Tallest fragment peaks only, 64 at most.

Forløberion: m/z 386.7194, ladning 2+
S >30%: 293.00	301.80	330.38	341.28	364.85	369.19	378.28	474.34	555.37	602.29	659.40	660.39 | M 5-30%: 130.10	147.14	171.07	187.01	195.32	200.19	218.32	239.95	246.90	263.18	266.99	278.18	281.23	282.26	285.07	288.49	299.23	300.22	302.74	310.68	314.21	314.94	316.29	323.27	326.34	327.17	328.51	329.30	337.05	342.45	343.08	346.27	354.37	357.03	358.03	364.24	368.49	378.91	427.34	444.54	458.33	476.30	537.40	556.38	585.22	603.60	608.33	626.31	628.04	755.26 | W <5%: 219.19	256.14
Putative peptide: LGQQQAK (confidence 0.99)
Modified residues: none | Theoretical neutral mass: 771.4239 Da | Precursor error: +0.4 ppm | Share of listed intensity explained: 46% | Backbone bonds with an ion: 6 of 6 | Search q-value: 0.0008 | Measured neutral mass: 771.424 Da | Order not shown by the fragments: none
Annotation:
m/z 130.10: y1-17
m/z 147.14: y1
m/z 171.07: b2
m/z 200.19: y2-18
m/z 218.32: y2
m/z 281.23: b3-18
m/z 282.26: b3-17
m/z 299.23: b3
m/z 301.80: y5^2
m/z 330.38: y6^2
m/z 346.27: y3
m/z 427.34: b4
m/z 474.34: y4
m/z 537.40: b5-18
m/z 555.37: b5
m/z 556.38: b5 isotope
m/z 602.29: y5
m/z 608.33: b6-18
m/z 626.31: b6
m/z 659.40: y6
m/z 660.39: y6 isotope

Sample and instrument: Species in the dataset: Bathymodiolus thermophilus and Bathymodiolus azoricus. Proteins were proteolysed with trypsin. Fragments were measured at unit resolution, so match them within 0.5 m/z.